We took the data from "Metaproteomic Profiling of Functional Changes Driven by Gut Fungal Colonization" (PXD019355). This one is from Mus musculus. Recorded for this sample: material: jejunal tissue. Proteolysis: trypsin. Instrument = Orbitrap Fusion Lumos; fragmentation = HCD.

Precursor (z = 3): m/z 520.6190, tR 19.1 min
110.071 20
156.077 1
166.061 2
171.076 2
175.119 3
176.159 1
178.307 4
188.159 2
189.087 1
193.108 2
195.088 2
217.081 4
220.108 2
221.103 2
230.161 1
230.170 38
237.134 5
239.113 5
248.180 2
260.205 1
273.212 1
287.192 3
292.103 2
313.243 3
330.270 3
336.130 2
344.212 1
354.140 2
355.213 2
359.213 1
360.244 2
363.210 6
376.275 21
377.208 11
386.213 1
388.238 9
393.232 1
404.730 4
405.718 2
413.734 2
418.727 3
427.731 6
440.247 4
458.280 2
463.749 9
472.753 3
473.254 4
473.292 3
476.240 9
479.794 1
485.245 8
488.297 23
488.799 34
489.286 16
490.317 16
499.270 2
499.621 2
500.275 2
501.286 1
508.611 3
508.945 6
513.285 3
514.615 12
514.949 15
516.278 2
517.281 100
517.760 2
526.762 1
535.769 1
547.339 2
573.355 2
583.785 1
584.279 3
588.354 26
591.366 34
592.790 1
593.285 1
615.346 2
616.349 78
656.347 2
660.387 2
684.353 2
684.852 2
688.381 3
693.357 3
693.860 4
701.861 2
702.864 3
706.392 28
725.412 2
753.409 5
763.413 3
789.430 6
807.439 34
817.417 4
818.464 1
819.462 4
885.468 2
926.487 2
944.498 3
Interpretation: (tmt)-GTEVHTDTNK(tmt)
Confidence in the match: 99%
Precursor error: -0.3 ppm; Bonds covered: 9 of 9; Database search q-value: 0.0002; Protein: Chloride intracellular channel protein 1 (Clic1, Q9Z1Q5); Position in protein: 70-79; Termini: one end was not made by the enzyme; Residues whose order the peaks leave open: none
Peak assignments: immonium H (110.071); internal TD-CO (189.087); internal TD (217.081); internal HT-H2O (221.103); cleaved tag (230.170); internal VH (237.134); internal HT (239.113); b1 (287.192); internal HTD-H2O (336.130); internal HTD (354.140); a2 (360.244); y1 (376.275); b5 2+ (377.208); b2 (388.238); b6-H2O 2+ (418.727); b6 2+ (427.731); y6-H2O 2+ (463.749); y6 2+ (472.753); y2-NH3 (473.292); b7-H2O 2+ (476.240); b7 2+ (485.245); a3 (489.286); y2 (490.317); b3-H2O (499.270); y7-H2O 2+ (513.285); precursor-H2O 3+ (514.615); precursor-H2O 3+ iso1 (514.949); b3 (517.281); b8-H2O 2+ (526.762); b8 2+ (535.769); y3-H2O (573.355); b9-H2O 2+ (583.785); b9-NH3 2+ (584.279); a4 (588.354); y3 (591.366); b9 2+ (592.790); b4 (616.349); y4-H2O (688.381); y4 (706.392); a5 (725.412); b5 (753.409); y5-H2O (789.430); y5 (807.439); y6-H2O (926.487); y6 (944.498)